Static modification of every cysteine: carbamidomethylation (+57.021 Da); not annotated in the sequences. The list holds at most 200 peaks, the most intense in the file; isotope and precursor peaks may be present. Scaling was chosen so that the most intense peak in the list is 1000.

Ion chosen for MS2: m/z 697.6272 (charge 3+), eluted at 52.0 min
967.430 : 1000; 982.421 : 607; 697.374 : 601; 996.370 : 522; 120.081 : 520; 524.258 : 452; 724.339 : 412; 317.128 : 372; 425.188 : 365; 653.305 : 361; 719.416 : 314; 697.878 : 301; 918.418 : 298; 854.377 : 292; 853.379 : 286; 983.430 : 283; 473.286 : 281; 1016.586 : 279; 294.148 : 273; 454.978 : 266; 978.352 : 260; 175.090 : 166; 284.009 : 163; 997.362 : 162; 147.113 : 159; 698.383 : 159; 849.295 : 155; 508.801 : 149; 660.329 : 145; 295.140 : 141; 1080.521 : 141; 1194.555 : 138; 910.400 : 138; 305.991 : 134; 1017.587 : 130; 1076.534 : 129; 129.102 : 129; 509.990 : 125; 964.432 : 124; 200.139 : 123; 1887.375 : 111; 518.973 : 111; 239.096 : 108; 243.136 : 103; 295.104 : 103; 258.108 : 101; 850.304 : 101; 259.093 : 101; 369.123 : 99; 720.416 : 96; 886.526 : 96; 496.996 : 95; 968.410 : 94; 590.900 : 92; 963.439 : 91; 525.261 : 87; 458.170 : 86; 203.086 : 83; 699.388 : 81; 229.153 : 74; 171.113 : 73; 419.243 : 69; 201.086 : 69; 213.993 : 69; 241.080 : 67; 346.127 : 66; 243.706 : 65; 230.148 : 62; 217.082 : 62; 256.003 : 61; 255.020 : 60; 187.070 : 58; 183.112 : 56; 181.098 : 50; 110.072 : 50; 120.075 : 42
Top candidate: EGAMSEEDFIEEAEVMM[Oxidation]K
Probability: 95%
PTMs: oxidation on M17; Formula: C86H135N19O35S3; Calculated monoisotopic mass: 2089.8530 Da; Precursor error: +3.2 ppm; Explained intensity: 40%; Backbone bonds with an ion: 12 of 17; Organism: Homo sapiens; Measured neutral mass: 2089.860 Da
Peaks accounted for:
imm. F 120.081
y1-H2O 129.102
y1 147.113
b2 187.070
y2-CH4SO 230.148
b3 258.108
y2 294.148
int(SEE) 346.127
y3 425.188
b5-H2O 458.170
y4 524.258
y4 isotope 525.261
y5 653.305
y6 724.339
b8 849.295
b8 isotope 850.304
y7 853.379
y7 isotope 854.377
b9-H2O 978.352
y8 982.421
y8 isotope 983.430
b9 996.370

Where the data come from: Source organism: Homo sapiens. Proteolytic enzyme: trypsin. Fragmented by HCD.